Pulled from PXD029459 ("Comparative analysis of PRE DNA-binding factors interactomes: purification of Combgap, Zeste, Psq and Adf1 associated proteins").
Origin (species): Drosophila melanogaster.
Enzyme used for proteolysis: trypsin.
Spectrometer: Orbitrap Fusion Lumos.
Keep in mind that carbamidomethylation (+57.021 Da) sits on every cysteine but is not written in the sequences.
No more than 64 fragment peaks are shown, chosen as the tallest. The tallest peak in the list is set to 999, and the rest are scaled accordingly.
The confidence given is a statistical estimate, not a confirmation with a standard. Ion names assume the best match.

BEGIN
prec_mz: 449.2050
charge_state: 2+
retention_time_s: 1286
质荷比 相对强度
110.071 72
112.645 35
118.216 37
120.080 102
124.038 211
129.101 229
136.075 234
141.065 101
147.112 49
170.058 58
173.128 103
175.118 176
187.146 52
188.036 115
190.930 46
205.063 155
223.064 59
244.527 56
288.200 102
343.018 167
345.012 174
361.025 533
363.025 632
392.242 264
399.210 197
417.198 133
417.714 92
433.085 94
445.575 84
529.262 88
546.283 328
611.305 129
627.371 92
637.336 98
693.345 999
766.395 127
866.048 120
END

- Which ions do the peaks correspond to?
  y5 693.35 | y4 546.28 | y3 399.21 | y1 175.12 | b2 205.06 | imm. F 120.08 | b2-CH4SO 141.07 | y4-NH3 529.26 | imm. H 110.07

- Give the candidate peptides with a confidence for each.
  GM[+15.9949]FFSHR, probability 0.98

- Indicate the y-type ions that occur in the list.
  y1, y3, y4 and y5.

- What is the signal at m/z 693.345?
  m/z: 693.345 | Ion: y5 | Description: the last 5 residues (FFSHR), charge 1+